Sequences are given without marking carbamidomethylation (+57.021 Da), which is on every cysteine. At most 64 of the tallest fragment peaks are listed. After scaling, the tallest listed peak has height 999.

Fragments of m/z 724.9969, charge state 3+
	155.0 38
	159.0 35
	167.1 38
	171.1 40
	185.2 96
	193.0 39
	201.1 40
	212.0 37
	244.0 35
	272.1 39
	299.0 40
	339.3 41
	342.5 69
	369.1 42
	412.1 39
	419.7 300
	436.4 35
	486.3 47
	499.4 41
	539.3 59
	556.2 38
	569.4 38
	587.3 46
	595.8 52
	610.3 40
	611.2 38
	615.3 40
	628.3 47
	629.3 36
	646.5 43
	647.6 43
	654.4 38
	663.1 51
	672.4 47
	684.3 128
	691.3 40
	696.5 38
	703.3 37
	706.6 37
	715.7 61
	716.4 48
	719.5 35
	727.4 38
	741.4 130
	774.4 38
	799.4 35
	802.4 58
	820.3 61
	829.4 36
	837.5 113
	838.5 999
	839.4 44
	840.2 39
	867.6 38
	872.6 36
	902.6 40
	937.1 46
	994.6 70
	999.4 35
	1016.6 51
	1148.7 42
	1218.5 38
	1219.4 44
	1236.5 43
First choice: AENNSEVGASGYGVPGPTWDR[Label:13C(6)15N(4)], 99%
Modified residues: a heavy SILAC label on R21
Elemental formula: C86[13C]6H135N23[15N]4O34
Precursor error: -2.7 ppm
Backbone bonds with an ion: 11 of 20
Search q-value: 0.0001
Source protein: ATP-dependent RNA helicase A (DHX9, Q08211)
Location: 121-141
Species: Homo sapiens
Observed mass: 2171.969 Da
Residues whose order the peaks leave open: A1-E2, N3-A9, S10-G11, W19-D20
Annotation: 185.2 [y1 +R[Label:13C(6)15N(4)]], 486.3 [y3 +WD], 587.3 [y4 +T], 684.3 [y5 +P], 741.4 [y6 +G], 838.5 [y7 +P], 419.7 [y7++], 994.6 [y9 +GV], 201.1 [b2 +AE], 872.6 [b9], 1016.6 [b11 +SG], 1236.5 [b13 +YG], 569.4 [y4-H2O], 628.3 [b6-NH3], 727.4 [b7-NH3], 159.0 [imm. W], 839.4 [y7 isotope]

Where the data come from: The specimen is from Homo sapiens. The study maps the human mitochondrial TOM complex interactome and identifies TRABD as a new interactor. In this dataset, HEK293 cells were treated with TRABD siRNA or non-targeting siRNA, SILAC labelled, and lysates were mixed to measure the effect of TRABD knockdown on the cellular proteome, in four biological replicates with a label switch. Recorded for this sample: strain: HEK293 Flp-In T-REx; material: whole cell lysate; medium: SILAC DMEM high glucose with 10% dialyzed FBS; time: 72 h after siRNA transfection; silac mix: TRABD siRNA versus non-targeting siRNA. The sample was digested using trypsin. Fragmentation: HCD; instrument: Orbitrap Ascend. Fragment m/z values are accurate only to about 0.5.